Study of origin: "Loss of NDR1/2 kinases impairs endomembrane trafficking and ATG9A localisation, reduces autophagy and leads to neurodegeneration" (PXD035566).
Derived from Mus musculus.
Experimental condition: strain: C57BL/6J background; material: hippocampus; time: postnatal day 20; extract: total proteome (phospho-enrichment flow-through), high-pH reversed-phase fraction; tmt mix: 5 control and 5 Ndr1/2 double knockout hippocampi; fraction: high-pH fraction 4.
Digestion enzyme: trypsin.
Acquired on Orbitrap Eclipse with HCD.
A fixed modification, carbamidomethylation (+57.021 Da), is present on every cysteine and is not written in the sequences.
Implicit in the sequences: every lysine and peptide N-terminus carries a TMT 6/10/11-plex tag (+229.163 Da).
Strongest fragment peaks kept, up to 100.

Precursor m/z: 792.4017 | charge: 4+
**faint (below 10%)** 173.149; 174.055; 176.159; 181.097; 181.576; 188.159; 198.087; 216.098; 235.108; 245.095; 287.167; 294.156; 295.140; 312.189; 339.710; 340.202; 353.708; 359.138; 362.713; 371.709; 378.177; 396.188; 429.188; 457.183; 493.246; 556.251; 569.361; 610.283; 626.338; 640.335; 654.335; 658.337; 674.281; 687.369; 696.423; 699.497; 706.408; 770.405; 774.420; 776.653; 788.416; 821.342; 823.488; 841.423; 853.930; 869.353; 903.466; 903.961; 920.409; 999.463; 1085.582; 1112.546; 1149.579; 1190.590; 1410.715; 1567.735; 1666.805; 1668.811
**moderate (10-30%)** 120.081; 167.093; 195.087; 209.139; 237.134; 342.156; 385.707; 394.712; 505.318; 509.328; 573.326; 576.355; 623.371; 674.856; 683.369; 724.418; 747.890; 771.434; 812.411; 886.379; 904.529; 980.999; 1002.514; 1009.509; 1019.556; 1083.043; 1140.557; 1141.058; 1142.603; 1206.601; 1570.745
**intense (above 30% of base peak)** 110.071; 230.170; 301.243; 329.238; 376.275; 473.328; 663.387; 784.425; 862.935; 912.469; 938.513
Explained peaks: [(110.071, "immonium H"), (120.081, "immonium F"), (167.093, "int(GH-CO)"), (195.087, "int(GH)"), (198.087, "int(NT-H2O)"), (209.139, "int(HV-CO)"), (216.098, "int(NT)"), (230.170, "cleaved tag"), (237.134, "int(HV)"), (245.095, "int(PM[Oxidation])"), (294.156, "int(GHV)"), (301.243, "a1"), (329.238, "b1"), (342.156, "int(FGH)"), (359.138, "int(PM[Oxidation]N)"), (376.275, "y1"), (457.183, "int(DFGH)"), (505.318, "y2"), (509.328, "b3-CH4SO"), (573.326, "b3"), (576.355, "y3"), (623.371, "b4-CH4SO"), (654.335, "y14+++"), (663.387, "y4"), (674.281, "int(PM[Oxidation]NTVD)"), (674.856, "y9-NH3++"), (683.369, "y9++"), (687.369, "b4"), (724.418, "b5-CH4SO"), (747.890, "y10++"), (770.405, "b5-H2O"), (774.420, "y5-NH3"), (788.416, "b5"), (812.411, "y11++"), (823.488, "b6-CH4SO"), (853.930, "y12-H2O++"), (862.935, "y12++"), (903.466, "y13-H2O++"), (903.961, "y13-NH3++"), (904.529, "y6"), (912.469, "y13++"), (938.513, "b7-CH4SO"), (980.999, "y14++"), (1002.514, "b7"), (1009.509, "y15++"), (1019.556, "y7"), (1083.043, "y16++"), (1085.582, "b8-CH4SO"), (1140.557, "y17++"), (1141.058, "y17++ isotope"), (1142.603, "b9-CH4SO"), (1149.579, "b8"), (1206.601, "b9")]
Candidates:
1) VPM[Oxidation]NTVDFGHVTEEW[Trp->Kynurenin]RDLQSAEK (probable)
PTMs: oxidation on M3 and oxidation to kynurenine on W15; Formula: C132[13C]8H218N34[15N]2O45S; Theoretical neutral mass: 3165.5807 Da; Precursor error: -0.9 ppm; Intensity explained: 75%; Cleavages seen: 19 of 22; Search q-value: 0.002; Order taken from the database: P2-M3, W15-R16, L18-Q19